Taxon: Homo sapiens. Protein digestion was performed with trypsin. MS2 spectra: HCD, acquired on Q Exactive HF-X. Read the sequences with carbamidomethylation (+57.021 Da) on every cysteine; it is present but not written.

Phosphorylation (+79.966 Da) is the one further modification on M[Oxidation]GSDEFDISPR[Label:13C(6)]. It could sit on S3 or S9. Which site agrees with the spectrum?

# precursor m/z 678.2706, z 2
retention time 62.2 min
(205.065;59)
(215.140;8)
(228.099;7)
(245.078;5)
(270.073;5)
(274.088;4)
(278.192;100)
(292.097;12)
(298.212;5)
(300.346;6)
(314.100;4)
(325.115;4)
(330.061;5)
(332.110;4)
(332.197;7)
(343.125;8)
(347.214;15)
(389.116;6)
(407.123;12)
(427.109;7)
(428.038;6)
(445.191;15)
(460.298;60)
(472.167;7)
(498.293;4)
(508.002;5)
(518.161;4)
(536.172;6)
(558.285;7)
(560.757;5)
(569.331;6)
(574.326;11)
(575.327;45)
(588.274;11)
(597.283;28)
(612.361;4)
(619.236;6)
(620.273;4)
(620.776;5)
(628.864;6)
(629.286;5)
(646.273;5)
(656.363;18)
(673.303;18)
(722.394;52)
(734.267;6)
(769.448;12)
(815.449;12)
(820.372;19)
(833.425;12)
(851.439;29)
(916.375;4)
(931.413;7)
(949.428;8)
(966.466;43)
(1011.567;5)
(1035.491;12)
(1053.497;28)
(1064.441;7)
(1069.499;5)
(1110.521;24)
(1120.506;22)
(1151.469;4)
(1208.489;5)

M[Oxidation]GSDEFDIS[Phospho]PR[Label:13C(6)], modified at S9. The signal assigned to y3 at 445.191, y5 at 673.303 and y6 at 820.372 is compatible with S9 and not with S3.

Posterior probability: 0.99
Matched peaks:
278.19 → y2
445.19 → y3
673.30 → y5
820.37 → y6
1064.44 → y8
1151.47 → y9
1208.49 → y10
205.07 → b2
292.10 → b3
407.12 → b4
536.17 → b5
347.21 → y3-H3PO4
460.30 → y4-H3PO4
575.33 → y5-H3PO4
722.39 → y6-H3PO4
851.44 → y7-H3PO4
931.41 → y7-H2O
966.47 → y8-H3PO4
1053.50 → y9-H3PO4
1110.52 → y10-H3PO4
228.10 → b3-CH4SO
274.09 → b3-H2O
343.13 → b4-CH4SO
389.12 → b4-H2O
472.17 → b5-CH4SO
518.16 → b5-H2O
619.24 → b6-CH4SO
734.27 → b7-CH4SO
629.29 → p-H3PO4 2+
646.27 → p-CH4SO 2+
245.08 → internal DE
314.10 → internal SDE-H2O
332.11 → internal SDE